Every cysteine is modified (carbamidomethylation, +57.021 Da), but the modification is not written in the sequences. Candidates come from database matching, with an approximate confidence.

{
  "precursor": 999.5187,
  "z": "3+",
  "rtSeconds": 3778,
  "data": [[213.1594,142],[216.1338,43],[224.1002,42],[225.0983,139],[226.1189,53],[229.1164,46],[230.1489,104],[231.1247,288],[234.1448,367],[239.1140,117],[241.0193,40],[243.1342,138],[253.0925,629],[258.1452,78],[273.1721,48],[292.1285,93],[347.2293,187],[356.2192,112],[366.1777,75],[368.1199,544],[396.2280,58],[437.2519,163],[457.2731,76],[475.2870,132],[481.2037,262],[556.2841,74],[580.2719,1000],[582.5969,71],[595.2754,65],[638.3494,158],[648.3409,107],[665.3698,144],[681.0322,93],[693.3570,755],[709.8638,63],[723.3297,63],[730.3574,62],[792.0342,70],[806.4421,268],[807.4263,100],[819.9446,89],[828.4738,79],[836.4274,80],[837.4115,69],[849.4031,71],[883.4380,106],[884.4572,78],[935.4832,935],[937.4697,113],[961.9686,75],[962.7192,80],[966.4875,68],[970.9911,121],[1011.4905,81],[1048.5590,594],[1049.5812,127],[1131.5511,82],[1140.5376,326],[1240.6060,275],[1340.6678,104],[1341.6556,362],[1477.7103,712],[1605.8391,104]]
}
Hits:
1) LVDHDIIEILETKHTVEQNMYQLSK | confident
Theoretical neutral mass: 2995.5325 Da
Precursor error: +0.6 ppm
Share of listed intensity explained: 71%
Bonds covered: 14 of 24
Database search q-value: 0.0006
Residues the ladder does not order: L1-V2, D3-D5, L10-K13, H14-V16, N19-M20, S24-K25
Peaks accounted for:
* 213.1594 = b2
* 216.1338 = y2-H2O
* 225.0983 = DH-CO internal
* 229.1164 = DI internal
* 230.1489 = TK internal
* 234.1448 = y2
* 239.1140 = HT internal
* 243.1342 = IE internal
* 253.0925 = DH internal
* 292.1285 = YQ internal
* 347.2293 = y3
* 356.2192 = IIE internal
* 366.1777 = HDI internal
* 368.1199 = DHD internal
* 457.2731 = y4-H2O
* 475.2870 = y4
* 481.2037 = DHDI internal
* 580.2719 = b5
* 638.3494 = y5
* 693.3570 = b6
* 730.3574 = y12-H2O 2+
* 806.4421 = b7
* 819.9446 = b14-H2O 2+
* 883.4380 = y7
* 935.4832 = b8
* 966.4875 = y16-NH3 2+
* 1011.4905 = y8
* 1048.5590 = b9
* 1140.5376 = y9
* 1477.7103 = y12

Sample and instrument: Recorded for this sample: organism: Bacillus sp. The enzyme used for digestion was trypsin.